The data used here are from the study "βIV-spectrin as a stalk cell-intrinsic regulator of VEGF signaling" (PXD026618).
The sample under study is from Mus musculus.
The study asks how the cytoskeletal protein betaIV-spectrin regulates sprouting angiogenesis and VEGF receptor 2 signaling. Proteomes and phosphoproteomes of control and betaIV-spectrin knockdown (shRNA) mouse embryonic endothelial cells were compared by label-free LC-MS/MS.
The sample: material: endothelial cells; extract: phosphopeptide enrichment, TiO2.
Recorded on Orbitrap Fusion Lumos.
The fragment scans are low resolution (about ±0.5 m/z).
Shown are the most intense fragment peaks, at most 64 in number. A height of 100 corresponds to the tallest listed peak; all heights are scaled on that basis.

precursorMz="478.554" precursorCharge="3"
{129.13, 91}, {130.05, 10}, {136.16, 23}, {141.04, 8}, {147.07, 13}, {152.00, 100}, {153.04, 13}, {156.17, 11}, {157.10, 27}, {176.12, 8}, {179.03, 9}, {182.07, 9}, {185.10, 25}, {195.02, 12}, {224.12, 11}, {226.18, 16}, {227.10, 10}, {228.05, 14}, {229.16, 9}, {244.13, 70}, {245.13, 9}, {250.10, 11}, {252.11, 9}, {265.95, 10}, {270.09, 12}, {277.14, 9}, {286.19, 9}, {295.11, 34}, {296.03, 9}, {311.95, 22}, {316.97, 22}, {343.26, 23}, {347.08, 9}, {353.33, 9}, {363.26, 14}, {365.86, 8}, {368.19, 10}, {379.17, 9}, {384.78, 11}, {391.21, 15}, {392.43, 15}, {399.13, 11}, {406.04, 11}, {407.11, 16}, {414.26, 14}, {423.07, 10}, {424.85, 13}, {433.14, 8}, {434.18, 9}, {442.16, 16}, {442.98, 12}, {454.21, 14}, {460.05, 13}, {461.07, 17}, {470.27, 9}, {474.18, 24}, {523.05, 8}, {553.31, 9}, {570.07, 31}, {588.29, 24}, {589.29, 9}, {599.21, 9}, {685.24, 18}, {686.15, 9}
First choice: VKLET[+79.9663]PNT[+79.9663]FPK (secure)
Chemical formula: C59H98N14O23P2
Calculated monoisotopic mass: 1432.6404 Da
Intensity explained: 23%
Protein match: Nucleolar and coiled-body phosphoprotein 1 (Nolc1, E9Q5C9)
Assigned peaks: y1-18 (129.13); y1 (147.07); b2 (228.05); y2 (244.13); y5-98^2 (295.11); y3 (391.21); b4 (470.27)